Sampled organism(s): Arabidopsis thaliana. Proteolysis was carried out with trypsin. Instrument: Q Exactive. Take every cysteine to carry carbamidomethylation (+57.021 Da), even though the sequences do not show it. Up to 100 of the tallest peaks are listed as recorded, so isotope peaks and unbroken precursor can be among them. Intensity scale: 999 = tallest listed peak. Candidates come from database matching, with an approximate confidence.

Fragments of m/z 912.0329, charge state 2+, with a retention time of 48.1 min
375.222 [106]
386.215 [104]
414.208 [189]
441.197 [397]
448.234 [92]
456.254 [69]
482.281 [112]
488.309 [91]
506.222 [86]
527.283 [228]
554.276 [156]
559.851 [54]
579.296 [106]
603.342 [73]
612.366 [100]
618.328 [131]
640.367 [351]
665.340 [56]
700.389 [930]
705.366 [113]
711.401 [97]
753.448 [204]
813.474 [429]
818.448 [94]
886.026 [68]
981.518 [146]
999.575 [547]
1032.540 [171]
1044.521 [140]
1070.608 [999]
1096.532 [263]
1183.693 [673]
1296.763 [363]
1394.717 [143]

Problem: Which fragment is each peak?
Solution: y3 +DIK (375.22), y4 +L (488.31), y5 +D (603.34), y6 +P (700.39), y7 +L (813.47), y9 +SV (999.58), y10 +A (1070.61), y11 +I (1183.69), y12 +L (1296.76), b6 (527.28), b7 +L (640.37), b8 +I (753.45), internal PDLD (441.20)

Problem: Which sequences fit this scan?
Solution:
  GADAVLLIASVLPDLDIK | very high, 99%

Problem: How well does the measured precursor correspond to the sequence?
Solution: theoretical_mz=912.0299; error=+3.3 ppm.

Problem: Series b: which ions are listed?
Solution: b6, b7 and b8.